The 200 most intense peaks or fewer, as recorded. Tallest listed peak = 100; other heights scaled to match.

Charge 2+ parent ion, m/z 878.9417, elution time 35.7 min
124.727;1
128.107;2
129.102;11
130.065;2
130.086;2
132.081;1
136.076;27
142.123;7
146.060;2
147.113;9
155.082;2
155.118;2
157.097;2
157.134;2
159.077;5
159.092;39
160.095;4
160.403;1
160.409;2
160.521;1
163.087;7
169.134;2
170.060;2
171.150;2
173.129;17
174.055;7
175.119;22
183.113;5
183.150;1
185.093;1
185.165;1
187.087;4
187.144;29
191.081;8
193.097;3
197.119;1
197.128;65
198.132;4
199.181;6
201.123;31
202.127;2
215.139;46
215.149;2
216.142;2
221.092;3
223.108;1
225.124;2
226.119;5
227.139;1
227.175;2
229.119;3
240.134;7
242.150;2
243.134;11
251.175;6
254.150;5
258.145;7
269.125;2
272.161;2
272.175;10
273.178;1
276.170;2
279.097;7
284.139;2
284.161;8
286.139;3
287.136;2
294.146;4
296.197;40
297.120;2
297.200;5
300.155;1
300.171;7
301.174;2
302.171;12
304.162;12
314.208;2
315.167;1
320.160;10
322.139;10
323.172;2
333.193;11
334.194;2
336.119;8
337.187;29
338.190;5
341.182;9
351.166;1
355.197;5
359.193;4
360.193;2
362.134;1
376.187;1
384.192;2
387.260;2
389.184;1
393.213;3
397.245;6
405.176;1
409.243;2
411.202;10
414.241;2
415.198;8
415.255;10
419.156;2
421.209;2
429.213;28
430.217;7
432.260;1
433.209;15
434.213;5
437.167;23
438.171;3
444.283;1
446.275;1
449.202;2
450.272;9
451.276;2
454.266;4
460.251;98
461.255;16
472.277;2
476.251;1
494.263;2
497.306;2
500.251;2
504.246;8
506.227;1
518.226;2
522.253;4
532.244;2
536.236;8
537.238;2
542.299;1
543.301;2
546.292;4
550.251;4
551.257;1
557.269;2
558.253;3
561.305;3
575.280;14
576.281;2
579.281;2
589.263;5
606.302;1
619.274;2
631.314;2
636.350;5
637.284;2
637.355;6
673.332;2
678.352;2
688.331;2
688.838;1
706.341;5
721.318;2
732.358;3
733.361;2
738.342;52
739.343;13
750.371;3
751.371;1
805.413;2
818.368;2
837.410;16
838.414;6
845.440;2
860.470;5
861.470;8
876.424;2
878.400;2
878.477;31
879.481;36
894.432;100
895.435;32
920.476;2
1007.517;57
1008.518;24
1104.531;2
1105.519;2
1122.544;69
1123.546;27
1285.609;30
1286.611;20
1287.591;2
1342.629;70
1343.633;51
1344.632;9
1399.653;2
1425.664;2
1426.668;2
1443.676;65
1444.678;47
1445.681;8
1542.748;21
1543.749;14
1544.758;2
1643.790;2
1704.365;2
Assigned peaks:
129.102  internal GV-CO
136.076  Y immonium
157.097  internal GV
159.077  internal TG
173.129  internal TV-CO
175.119  y1
183.113  internal TV-H2O
187.144  a2
193.097  internal GY-CO
197.128  b2-H2O
198.132  b2-H2O isotope
201.123  internal TV
202.127  internal TV isotope
215.139  b2
216.142  b2 isotope
221.092  internal GY
229.119  internal DL
240.134  internal VTG-H2O
258.145  internal VTG
279.097  internal YD
284.161  internal TVT-H2O
286.139  internal DLG
287.136  y2-NH3
296.197  b3-H2O
297.200  b3-H2O isotope
302.171  internal TVT
304.162  y2
314.208  b3
320.160  internal GVY
322.139  internal TGY
336.119  internal GYD
359.193  internal TVTG
360.193  internal TVTG isotope
387.260  a4
397.245  b4-H2O
415.255  b4
421.209  internal VTGY
437.167  internal TGYD
438.171  internal TGYD isotope
444.283  a5
449.202  internal GYDL
454.266  b5-H2O
460.251  y4
461.255  y4 isotope
472.277  b5
557.269  y5-H2O
558.253  y5-NH3
575.280  y5
576.281  y5 isotope
721.318  y6-NH3
732.358  b7-H2O
733.361  b7-H2O isotope
738.342  y6
739.343  y6 isotope
750.371  b7
751.371  b7 isotope
837.410  y7
838.414  y7 isotope
845.440  b8-H2O
876.424  y8-H2O
894.432  y8
895.435  y8 isotope
920.476  b9
1007.517  y9
1008.518  y9 isotope
1104.531  y10-H2O
1105.519  y10-NH3
1122.544  y10
1123.546  y10 isotope
1285.609  y11
1286.611  y11 isotope
1342.629  y12
1343.633  y12 isotope
1344.632  y12 2nd isotope
1425.664  y13-H2O
1426.668  y13-H2O isotope
1443.676  y13
1444.678  y13 isotope
1445.681  y13 2nd isotope
1542.748  y14
1543.749  y14 isotope
1544.758  y14 2nd isotope
1643.790  y15
Rank 1: ITVTGYDLGVYDGVER, 99%
PTMs: none
Molecular formula: C78H121N19O27
Calculated monoisotopic mass: 1755.8679 Da
Error: +0.5 ppm
Intensity explained: 72%
From protein: Uncharacterized protein (HA285_01570, A0A7J4MUE0)
Position in protein: 55-70
Organism: Methanothermobacter thermautotrophicus
Measured neutral mass: 1755.869 Da
Order not fixed by the main ion series: G13-V14

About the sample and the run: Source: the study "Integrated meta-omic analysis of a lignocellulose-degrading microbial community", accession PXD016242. The sample: organism: SEM1b microbial consortium (Ruminiclostridium thermocellum, Coprothermobacter proteolyticus, Methanothermobacter thermautotrophicus and others); material: cells from culture; medium: spruce cellulose medium; time: 13 h. The proteins underwent trypsin digestion. Which instrument and fragmentation? Q Exactive and HCD.